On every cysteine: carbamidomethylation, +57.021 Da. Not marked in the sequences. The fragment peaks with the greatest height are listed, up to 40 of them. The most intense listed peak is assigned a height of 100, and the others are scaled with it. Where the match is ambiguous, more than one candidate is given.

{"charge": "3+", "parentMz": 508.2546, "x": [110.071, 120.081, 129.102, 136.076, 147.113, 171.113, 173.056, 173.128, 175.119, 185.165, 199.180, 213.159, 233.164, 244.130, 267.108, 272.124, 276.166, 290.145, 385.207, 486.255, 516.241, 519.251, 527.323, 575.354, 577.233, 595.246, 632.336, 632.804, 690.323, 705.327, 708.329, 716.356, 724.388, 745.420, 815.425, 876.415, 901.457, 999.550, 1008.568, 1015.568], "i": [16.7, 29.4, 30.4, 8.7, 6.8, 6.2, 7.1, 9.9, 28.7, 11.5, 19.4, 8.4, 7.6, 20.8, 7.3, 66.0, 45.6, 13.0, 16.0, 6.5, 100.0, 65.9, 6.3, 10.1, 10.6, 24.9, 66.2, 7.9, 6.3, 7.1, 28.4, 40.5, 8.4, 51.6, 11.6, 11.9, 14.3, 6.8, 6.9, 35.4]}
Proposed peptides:
- EHAQELVSLPEDR (99%)
Mods: none | Chemical formula: C64H103N19O24 | Precursor error: -0.2 ppm | Backbone bonds with an ion: 7 of 12 | Protein: Ubiquinone biosynthesis monooxygenase COQ6, mitochondrial (NEMVEDRAFT_v1g182839, A7RWT5) | Protein's organism: Nematostella vectensis | Stretches of unproven order: E1-H2, A3-E5, S8-L9, P10-E11
Peak assignments: 516.241 -> y4, 716.356 -> y6, 175.119 -> y1, 708.329 -> b6, 595.246 -> b5, 110.071 -> immonium H, 290.145 -> y2, 876.415 -> b8-H2O, 815.425 -> y7, 577.233 -> b5-H2O, 267.108 -> b2, 690.323 -> b6-H2O

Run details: Organism of origin: Nematostella vectensis. Digestion: trypsin. The experiment used Q Exactive as its mass spectrometer. Peaks come from MaxQuant's processed lists, in which most multiply charged fragments are given as 1+.